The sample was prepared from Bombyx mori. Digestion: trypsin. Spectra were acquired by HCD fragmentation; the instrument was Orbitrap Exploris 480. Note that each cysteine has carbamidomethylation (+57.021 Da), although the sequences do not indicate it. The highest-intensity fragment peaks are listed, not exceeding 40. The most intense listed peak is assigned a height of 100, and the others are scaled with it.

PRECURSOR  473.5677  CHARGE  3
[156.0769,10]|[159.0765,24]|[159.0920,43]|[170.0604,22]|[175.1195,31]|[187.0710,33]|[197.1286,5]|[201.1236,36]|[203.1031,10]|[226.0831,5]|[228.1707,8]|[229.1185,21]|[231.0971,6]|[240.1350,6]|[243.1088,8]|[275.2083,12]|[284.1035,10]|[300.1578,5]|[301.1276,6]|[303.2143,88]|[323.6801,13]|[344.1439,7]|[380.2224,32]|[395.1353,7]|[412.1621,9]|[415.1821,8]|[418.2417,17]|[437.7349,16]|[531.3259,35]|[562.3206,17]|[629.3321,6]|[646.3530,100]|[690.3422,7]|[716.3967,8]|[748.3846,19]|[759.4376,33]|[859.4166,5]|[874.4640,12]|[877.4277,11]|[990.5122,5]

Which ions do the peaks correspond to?
159.0920 (immonium W), 748.3846 (y7), 562.3206 (y5), 275.2083 (y2), 877.4277 (y8), 284.1035 (b2-NH3), 412.1621 (b3-NH3), 301.1276 (b2), 990.5122 (y9), 859.4166 (y8-H2O)

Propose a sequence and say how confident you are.
* WNQLEGEGTEKK (99%)

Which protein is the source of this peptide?
Protein SGT1 homolog (101742272, A0A8R2AQA2), residues 101 to 112.

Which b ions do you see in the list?
b2.

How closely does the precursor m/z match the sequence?
m/z (calc) = 473.5685; error = -1.8 ppm.

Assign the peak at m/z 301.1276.
m/z 301.1276: b2, the first 2 residues (WN), charge 1+.